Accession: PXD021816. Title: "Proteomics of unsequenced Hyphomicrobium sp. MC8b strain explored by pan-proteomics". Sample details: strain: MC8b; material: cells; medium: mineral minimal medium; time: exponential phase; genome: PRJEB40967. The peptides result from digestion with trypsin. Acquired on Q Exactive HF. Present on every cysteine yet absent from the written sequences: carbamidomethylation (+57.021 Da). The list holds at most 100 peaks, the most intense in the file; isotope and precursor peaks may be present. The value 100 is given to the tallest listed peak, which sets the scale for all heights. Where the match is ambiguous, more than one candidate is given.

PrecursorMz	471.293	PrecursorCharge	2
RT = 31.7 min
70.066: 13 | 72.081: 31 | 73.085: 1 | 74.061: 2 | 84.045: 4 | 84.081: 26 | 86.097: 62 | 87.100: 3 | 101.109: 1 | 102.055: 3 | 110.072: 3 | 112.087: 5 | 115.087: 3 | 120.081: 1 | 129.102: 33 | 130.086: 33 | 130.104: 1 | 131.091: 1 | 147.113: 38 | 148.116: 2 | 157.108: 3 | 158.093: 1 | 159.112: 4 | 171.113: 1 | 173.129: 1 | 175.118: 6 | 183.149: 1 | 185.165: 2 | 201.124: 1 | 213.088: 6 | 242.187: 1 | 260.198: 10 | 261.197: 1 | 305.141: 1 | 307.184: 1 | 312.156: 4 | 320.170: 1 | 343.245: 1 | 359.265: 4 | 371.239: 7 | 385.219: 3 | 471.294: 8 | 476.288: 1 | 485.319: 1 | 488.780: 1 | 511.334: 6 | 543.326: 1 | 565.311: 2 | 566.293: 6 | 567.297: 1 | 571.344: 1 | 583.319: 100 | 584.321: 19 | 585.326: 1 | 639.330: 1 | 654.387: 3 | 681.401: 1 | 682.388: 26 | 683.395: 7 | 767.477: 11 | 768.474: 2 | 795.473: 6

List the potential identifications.
RTLPDVLK [near certain, 98%]

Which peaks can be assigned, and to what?
b5 at 583.319 | Imm-L/I at 86.097 | y1 at 147.113 | y1-H2O at 129.102 | y1-NH3 at 130.086 | Imm-V at 72.081 | Imm-K-NH3 at 84.081 | b6 at 682.388 | b5 M+1 at 584.321 | Imm-P at 70.066 | a7 at 767.477 | y2 at 260.198 | precursor++ at 471.294 | b3 at 371.239 | b6 M+1 at 683.395 | b5-NH3 at 566.293 | b7 at 795.473 | internal PD at 213.088 | Imm-R-NH3 at 112.087 | y3 at 359.265 | internal PDV at 312.156 | Imm-L/I M+1 at 87.100 | y1 M+1 at 148.116 | Imm-T at 74.061 | b5-H2O at 565.311 | a7 M+1 at 768.474 | a3 at 343.245 | y2-H2O at 242.187 | b5-NH3 M+1 at 567.297 | b5 M+2 at 585.326 | Imm-K at 101.109 | y5 at 571.344 | y1-H2O M+1 at 130.104 | y1-NH3 M+1 at 131.091 | Imm-V M+1 at 73.085

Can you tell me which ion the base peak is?
m/z 583.319 represents b5, namely the first 5 residues (RTLPD), charge 1+.

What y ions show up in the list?
y1, y2, y3 and y5.

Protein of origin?
Vitamin B12 transporter (SAMN04488557_1411, A0A1I7N613, Hyphomicrobium facile), residues 116 to 123.

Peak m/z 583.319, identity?
That peak, m/z 583.319, is b5: the first 5 residues (RTLPD), charge 1+.